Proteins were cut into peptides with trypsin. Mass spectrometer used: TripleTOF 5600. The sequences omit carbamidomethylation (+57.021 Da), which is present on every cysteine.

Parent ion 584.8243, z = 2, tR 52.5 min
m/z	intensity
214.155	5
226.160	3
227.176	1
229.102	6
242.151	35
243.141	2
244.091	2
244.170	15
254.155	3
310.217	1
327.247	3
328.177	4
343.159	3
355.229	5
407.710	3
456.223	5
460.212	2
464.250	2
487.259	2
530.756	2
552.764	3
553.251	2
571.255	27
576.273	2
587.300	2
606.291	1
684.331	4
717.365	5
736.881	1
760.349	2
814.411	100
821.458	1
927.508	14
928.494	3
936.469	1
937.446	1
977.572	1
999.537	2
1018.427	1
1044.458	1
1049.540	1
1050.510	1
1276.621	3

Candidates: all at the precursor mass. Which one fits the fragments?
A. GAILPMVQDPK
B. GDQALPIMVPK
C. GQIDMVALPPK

Candidate A.

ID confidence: 99%
Assigned peaks: 214.155 a3, 227.176 IL internal, 229.102 PM internal, 242.151 b3, 244.170 y2, 355.229 b4, 407.710 y7^2, 464.250 y8^2, 487.259 y4, 571.255 PMVQD internal, 717.365 y6, 814.411 y7, 927.508 y8